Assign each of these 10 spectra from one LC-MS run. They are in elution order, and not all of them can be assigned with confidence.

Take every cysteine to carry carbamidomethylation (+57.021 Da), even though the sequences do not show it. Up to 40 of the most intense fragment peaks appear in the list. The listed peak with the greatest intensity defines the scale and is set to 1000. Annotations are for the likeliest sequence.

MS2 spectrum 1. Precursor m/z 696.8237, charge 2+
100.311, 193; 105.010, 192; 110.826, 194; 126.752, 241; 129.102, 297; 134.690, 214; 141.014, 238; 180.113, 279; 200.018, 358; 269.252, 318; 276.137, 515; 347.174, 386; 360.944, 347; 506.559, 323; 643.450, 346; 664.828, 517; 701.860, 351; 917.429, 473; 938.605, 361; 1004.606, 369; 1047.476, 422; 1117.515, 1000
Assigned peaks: 917.429 = y9; 1117.515 = y11; 276.137 = b2; 347.174 = b3; 129.102 = y1-H2O; 664.828 = parent-CH4SO(2+)
Top candidate: M[+15.9949]KAEAEQNAAADK
Confidence: 90%

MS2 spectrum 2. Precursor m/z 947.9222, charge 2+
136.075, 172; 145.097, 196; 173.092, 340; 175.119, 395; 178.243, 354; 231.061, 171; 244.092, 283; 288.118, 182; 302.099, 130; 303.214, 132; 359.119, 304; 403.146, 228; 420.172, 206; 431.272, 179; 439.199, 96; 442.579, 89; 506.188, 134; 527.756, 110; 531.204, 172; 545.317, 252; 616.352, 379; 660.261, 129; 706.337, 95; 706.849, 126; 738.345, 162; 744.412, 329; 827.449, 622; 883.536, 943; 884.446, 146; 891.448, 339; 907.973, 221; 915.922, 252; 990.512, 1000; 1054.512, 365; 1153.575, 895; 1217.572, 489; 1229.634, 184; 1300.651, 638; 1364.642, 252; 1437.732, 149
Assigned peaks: 175.119 = y1; 303.214 = y2; 431.272 = y3; 545.317 = y4; 616.352 = y5; 744.412 = y6; 891.448 = y7; 1054.512 = y8; 527.756 = y8(2+); 1217.572 = y9; 1364.642 = y10; 173.092 = b2; 288.118 = b3; 403.146 = b4; 531.204 = b5; 827.449 = y7-CH4SO; 990.512 = y8-CH4SO; 1153.575 = y9-CH4SO; 738.345 = y11-NH3(2+); 660.261 = b6-H2O; 145.097 = a2; 915.922 = parent-CH4SO(2+); 231.061 = internal DD; 244.092 = internal DQ; 302.099 = internal ADD; 359.119 = internal DDQ; 439.199 = internal QFY; 506.188 = internal DDQF; 136.075 = imm(Y)
Top candidate: TADDQFYYM[+15.9949]QANQKR
Confidence: 99%

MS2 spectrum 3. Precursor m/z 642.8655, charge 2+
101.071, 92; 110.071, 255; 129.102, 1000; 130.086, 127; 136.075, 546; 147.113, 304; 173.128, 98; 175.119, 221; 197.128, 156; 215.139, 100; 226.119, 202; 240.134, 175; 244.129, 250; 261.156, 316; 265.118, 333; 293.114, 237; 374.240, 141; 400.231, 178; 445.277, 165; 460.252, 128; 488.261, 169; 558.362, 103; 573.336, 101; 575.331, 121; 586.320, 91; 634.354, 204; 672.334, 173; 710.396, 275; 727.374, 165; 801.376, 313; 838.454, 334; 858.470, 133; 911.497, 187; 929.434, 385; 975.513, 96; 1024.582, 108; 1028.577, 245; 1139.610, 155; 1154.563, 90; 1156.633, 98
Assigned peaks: 147.113 = y1; 261.156 = y2; 374.240 = y3; 445.277 = y4; 558.362 = y5; 858.470 = y8; 1028.577 = y10; 1156.633 = y11; 727.374 = b7; 911.497 = b9; 1024.582 = b10; 129.102 = y1-H2O; 130.086 = y1-NH3; 244.129 = y2-NH3; 1139.610 = y11-NH3; 240.134 = b2-NH3; 634.354 = parent-NH3(2+); 101.071 = imm(Q)
Top candidate: KQGLANDIALNK
Confidence: 99%

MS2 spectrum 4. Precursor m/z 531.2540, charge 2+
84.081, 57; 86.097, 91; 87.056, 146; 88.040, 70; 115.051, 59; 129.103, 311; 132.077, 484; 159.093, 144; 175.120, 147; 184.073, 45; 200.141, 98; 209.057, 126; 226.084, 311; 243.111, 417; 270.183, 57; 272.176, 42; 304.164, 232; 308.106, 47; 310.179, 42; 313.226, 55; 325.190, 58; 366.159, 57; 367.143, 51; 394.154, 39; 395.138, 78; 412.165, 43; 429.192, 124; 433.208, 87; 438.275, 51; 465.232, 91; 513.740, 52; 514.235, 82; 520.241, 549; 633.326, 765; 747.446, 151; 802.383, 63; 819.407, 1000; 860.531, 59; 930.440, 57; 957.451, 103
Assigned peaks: 175.120 = y1; 304.164 = y2; 433.208 = y3; 520.241 = y4; 633.326 = y5; 819.407 = y6; 243.111 = b2; 429.192 = b3; 802.383 = y6-NH3; 930.440 = y7-NH3; 465.232 = y7-H2O(2+); 226.084 = b2-NH3; 412.165 = b3-NH3; 87.056 = a1; 86.097 = imm(L/I); 159.093 = imm(W)
Top candidate: NQWLSEER
Confidence: 99%

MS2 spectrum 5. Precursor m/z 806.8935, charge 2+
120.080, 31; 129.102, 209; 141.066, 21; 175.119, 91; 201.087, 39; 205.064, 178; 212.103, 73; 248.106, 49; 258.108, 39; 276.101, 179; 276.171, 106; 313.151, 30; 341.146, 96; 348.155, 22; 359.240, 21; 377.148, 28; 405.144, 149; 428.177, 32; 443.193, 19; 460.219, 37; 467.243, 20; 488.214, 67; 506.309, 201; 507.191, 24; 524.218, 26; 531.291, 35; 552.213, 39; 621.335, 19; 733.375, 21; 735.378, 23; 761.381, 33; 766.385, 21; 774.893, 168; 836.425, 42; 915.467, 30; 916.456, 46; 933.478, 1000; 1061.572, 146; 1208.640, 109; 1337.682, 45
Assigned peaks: 175.119 = y1; 359.240 = y3; 506.309 = y4; 621.335 = y5; 735.378 = y6; 836.425 = y7; 933.478 = y8; 467.243 = y8(2+); 1061.572 = y9; 531.291 = y9(2+); 1208.640 = y10; 1337.682 = y11; 733.375 = y13(2+); 205.064 = b2; 276.101 = b3; 405.144 = b4; 552.213 = b5; 915.467 = y8-H2O; 916.456 = y8-NH3; 141.066 = b2-CH4SO; 212.103 = b3-CH4SO; 341.146 = b4-CH4SO; 488.214 = b9-NH3(2+); 248.106 = a3; 377.148 = a4; 524.218 = a5; 774.893 = parent-CH4SO(2+); 201.087 = internal AE; 258.108 = internal GAE; 276.171 = internal FK; 313.151 = internal PTN; 348.155 = internal AEF; 428.177 = internal PTND; 120.080 = imm(F)
Top candidate: M[+15.9949]GAEFKPTNDFALR
Confidence: 99%

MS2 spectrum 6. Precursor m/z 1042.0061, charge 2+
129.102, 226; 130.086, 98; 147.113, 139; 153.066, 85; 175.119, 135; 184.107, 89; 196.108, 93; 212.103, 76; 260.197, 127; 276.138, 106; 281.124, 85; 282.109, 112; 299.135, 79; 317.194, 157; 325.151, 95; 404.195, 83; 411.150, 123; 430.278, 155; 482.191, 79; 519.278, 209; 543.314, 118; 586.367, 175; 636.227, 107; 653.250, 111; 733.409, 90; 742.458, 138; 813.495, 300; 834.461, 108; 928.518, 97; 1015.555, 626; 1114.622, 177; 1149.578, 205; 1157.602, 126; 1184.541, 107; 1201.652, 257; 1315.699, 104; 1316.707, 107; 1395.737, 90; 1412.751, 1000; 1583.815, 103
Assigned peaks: 147.113 = y1; 260.197 = y2; 519.278 = y5; 733.409 = y7; 834.461 = y8; 1149.578 = y10; 276.138 = b2; 404.195 = b3; 129.102 = y1-H2O; 130.086 = y1-NH3
Top candidate: M[+15.9949]KQTSENVWETTISGDLK
Confidence: 90%

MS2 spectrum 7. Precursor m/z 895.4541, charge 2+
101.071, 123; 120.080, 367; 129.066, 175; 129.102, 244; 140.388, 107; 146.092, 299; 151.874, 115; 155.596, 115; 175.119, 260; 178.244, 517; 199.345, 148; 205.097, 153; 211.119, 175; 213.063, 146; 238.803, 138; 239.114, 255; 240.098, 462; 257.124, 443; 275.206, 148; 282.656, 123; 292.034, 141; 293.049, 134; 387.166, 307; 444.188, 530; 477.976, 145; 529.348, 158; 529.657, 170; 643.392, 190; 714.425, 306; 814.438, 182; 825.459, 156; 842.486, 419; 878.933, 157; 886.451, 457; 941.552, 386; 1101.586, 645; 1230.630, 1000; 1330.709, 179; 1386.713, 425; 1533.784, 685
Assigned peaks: 175.119 = y1; 529.348 = y4; 643.392 = y5; 714.425 = y6; 842.486 = y7; 941.552 = y8; 1101.586 = y9; 1230.630 = y10; 1386.713 = y12; 1533.784 = y13; 257.124 = b2; 825.459 = y7-NH3; 239.114 = b2-H2O; 240.098 = b2-NH3; 387.166 = b3-NH3; 444.188 = b4-NH3; 101.071 = a1; 886.451 = parent-H2O(2+); 205.097 = internal FG; 120.080 = imm(F)
Top candidate: QQFGVECVQANQLLR
Confidence: 99%

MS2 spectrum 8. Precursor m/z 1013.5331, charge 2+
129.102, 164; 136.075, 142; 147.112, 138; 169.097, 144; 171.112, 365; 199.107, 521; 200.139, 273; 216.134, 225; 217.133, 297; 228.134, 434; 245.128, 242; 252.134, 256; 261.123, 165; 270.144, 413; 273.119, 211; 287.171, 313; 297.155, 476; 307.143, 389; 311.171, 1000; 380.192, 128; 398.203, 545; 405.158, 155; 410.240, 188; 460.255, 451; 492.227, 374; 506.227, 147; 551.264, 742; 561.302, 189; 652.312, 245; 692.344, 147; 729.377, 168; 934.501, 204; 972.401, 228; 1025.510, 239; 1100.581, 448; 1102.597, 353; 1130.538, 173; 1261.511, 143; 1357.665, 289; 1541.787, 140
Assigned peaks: 1130.538 = y10; 1357.665 = y12; 1541.787 = y14; 273.119 = b3; 245.128 = a3
Top candidate: TNGVIAININEGDEVVNVR
Confidence: 60%

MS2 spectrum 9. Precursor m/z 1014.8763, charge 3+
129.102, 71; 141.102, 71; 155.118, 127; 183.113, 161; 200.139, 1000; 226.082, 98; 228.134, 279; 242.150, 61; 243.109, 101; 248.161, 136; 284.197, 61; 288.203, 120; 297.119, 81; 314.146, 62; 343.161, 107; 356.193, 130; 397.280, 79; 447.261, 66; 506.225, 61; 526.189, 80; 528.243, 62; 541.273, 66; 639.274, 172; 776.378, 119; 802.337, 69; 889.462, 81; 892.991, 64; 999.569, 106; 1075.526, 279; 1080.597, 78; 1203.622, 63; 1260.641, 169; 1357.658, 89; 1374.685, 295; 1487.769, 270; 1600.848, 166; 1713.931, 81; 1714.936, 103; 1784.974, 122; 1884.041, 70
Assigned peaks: 1080.597 = y20(2+); 228.134 = b2; 356.193 = b3; 541.273 = b5; 129.102 = y1-H2O; 639.274 = b6-NH3; 200.139 = a2; 314.146 = internal QNA; 343.161 = internal DNL; 506.225 = internal DNLY
Top candidate: NIQNADNLYLIALLINSKGEIENAAEAK
Confidence: 60%

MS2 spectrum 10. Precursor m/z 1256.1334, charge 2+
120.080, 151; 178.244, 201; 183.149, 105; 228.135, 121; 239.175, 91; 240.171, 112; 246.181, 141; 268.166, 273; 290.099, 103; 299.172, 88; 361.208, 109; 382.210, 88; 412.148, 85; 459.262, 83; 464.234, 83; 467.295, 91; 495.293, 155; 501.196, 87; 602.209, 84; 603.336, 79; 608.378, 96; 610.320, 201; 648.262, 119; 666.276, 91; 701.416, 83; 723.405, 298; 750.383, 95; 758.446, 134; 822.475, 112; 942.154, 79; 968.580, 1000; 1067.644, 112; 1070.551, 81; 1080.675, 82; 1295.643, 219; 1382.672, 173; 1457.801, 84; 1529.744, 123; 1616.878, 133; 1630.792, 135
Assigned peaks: 246.181 = y2; 361.208 = y3; 701.416 = y6; 758.446 = y7; 968.580 = y9; 1067.644 = y10; 1457.801 = y14; 290.099 = b3; 666.276 = b7; 501.196 = b6-H2O; 648.262 = b7-H2O; 268.166 = internal AVP; 382.210 = internal PLGN; 495.293 = internal PLGNL; 608.378 = internal PLGNLI; 120.080 = imm(F)
Top candidate: SSDASAFMVGTDGFAVPLGNLIDVK
Confidence: 90%

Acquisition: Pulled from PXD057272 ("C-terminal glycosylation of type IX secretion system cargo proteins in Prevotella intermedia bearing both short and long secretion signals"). Taxonomy: Prevotella intermedia ATCC 25611 = DSM 20706. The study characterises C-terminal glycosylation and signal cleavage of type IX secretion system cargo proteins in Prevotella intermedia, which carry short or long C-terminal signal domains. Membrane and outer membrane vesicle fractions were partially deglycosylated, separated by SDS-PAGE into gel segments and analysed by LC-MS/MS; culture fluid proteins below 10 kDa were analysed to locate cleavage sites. Experimental condition: strain: ATCC 25611; medium: brain-heart infusion and tryptic soy broth with hemin, vitamin K and cysteine; time: 24 h growth. Peptides were produced with trypsin as the protease. MS used: Orbitrap Fusion Lumos.